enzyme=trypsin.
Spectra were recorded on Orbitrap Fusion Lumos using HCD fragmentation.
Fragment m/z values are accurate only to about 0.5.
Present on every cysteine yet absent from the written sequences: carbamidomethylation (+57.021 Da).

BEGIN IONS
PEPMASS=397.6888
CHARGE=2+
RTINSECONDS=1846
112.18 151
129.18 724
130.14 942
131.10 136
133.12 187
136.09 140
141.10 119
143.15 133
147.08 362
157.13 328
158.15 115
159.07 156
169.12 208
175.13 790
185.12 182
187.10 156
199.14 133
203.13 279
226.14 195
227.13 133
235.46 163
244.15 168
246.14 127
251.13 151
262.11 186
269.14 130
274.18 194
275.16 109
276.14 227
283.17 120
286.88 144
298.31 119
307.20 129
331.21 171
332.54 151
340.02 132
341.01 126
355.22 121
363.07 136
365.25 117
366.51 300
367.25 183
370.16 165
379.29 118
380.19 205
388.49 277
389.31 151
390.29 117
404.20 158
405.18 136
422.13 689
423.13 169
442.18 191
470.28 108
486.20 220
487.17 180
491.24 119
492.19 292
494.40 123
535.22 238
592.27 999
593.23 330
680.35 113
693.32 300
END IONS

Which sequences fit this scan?
TTGICDK
Certainty: 0.99
Next best: none

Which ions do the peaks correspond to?
y5 at 592.27, a2 at 175.13, y3 at 422.13, y1 at 147.08, y5 13C at 593.23, y6 at 693.32, b2 at 203.13, y4 at 535.22, y2 at 262.11, b2-H2O at 185.12, y3 13C at 423.13, y2-H2O at 244.15, b4-H2O at 355.22

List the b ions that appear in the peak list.
b2.

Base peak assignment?
The ion at m/z 592.27 is y5, corresponding to the last 5 residues (GICDK), charge 1+.

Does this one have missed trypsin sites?
No, none.